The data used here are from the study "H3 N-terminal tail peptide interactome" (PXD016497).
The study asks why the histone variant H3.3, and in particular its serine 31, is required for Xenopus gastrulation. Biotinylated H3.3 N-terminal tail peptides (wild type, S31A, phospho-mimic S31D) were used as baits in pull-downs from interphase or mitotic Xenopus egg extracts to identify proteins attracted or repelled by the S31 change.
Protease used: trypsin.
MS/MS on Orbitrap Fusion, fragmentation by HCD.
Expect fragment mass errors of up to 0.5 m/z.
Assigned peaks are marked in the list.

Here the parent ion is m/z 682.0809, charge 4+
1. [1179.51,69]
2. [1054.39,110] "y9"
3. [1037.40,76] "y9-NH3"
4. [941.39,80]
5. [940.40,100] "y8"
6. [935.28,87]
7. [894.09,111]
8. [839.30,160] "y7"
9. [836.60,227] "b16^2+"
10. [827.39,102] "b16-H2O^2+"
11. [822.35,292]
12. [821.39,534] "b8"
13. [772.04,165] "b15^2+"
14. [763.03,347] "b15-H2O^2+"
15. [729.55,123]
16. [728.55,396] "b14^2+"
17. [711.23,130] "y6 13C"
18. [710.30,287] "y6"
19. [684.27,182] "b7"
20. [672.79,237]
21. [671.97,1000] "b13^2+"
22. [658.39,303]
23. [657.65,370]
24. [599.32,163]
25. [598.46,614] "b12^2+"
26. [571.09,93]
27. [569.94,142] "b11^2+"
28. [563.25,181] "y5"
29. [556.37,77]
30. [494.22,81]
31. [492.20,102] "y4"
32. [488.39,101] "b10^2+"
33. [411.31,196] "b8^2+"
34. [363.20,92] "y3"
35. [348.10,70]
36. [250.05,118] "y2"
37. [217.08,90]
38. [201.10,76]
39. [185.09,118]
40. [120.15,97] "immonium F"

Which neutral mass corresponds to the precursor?
From (m/z − 1.00728) × 4 we get 2724.294 Da.

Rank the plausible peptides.
- RSGAQAIHPGYGFLSENTEFAELCK: near certain, 99%